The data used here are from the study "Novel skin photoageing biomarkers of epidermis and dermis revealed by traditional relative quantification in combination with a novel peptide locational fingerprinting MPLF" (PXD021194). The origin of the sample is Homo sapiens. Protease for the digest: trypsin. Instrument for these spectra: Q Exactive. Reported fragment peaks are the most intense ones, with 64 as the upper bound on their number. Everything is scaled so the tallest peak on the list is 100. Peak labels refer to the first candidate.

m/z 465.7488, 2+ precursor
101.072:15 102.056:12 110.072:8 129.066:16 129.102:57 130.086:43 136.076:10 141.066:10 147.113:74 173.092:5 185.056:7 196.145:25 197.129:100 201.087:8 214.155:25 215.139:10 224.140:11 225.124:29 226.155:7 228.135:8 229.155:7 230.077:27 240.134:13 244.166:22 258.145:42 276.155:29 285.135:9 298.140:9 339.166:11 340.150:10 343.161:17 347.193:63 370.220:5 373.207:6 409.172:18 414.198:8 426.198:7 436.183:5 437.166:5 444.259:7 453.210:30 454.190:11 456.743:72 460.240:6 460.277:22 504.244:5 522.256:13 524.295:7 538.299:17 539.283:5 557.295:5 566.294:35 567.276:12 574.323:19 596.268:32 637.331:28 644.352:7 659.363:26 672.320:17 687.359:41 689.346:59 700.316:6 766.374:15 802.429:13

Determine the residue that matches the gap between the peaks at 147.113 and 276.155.
The distance between the peaks is 129.042, which fits the residue mass of glutamate (E), 129.043.

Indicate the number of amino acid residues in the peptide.
Number of residues: 8.

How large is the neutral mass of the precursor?
929.483 Da, the result of (m/z minus 1.00728) times 2.

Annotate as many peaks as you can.
147.113 = y(1) +K | 276.155 = y(2) +E | 347.193 = y(3) +A | 460.277 = y(4) +I | 574.323 = y(5) +N | 689.346 = y(6) +D | 802.429 = y(7) +L | 129.102 = y(1)-H2O | 130.086 = y(1)-NH3 | 258.145 = y(2)-H2O | 557.295 = y(5)-NH3 | 672.320 = y(6)-NH3 | 224.140 = b(2)-H2O | 225.124 = b(2)-NH3 | 339.166 = b(3)-H2O | 340.150 = b(3)-NH3 | 453.210 = b(4)-H2O | 454.190 = b(4)-NH3 | 566.294 = b(5)-H2O | 567.276 = b(5)-NH3 | 637.331 = b(6)-H2O | 766.374 = b(7)-H2O | 101.072 = a(1) | 214.155 = a(2) | 456.743 = precursor-H2O(2+) | 173.092 = int. AE-CO | 201.087 = int. AE | 228.135 = int. NI | 230.077 = int. DN | 343.161 = int. LDN | 414.198 = int. DNIA | 102.056 = imm. E

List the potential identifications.
QLDNIAEK
Match probability: 0.99
Alternatives: none

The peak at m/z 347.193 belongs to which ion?
The signal at m/z 347.193 corresponds to y(3), namely the last 3 residues (AEK), charge 1+.

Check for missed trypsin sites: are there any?
Zero missed sites.